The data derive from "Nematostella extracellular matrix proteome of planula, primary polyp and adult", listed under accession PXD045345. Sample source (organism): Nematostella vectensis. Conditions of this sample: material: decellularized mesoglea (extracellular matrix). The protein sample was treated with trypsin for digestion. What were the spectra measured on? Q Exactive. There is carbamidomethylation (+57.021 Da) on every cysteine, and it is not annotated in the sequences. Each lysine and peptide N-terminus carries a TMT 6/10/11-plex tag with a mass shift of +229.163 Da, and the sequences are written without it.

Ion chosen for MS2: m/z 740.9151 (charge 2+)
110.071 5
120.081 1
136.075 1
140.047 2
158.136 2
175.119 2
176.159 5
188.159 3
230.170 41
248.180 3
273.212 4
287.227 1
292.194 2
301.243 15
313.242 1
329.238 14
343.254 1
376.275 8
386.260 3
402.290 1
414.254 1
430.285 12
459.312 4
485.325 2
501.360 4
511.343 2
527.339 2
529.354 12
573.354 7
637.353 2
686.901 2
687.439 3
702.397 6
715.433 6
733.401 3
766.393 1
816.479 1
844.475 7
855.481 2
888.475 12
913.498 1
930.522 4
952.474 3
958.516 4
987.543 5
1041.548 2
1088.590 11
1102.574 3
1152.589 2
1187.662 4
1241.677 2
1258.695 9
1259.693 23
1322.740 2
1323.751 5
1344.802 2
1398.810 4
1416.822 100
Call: VTVWENM[+15.9949]K
Est. probability: 99%
Intensity explained: 48%; Taxon: Nematostella vectensis; Measured neutral mass: 1479.816 Da
Marked peaks: 230.170 is tag ion, 301.243 is a1, 329.238 is b1, 376.275 is y1, 402.290 is a2, 430.285 is b2, 459.312 is y2-CH4SO, 501.360 is a3, 511.343 is b3-H2O, 529.354 is b3, 573.354 is y3-CH4SO, 637.353 is y3, 687.439 is a4, 702.397 is y4-CH4SO, 715.433 is b4, 766.393 is y4, 816.479 is a5, 844.475 is b5, 888.475 is y5-CH4SO, 930.522 is a6, 952.474 is y5, 958.516 is b6, 987.543 is y6-CH4SO, 1041.548 is b7-CH4SO, 1088.590 is y7-CH4SO, 1152.589 is y7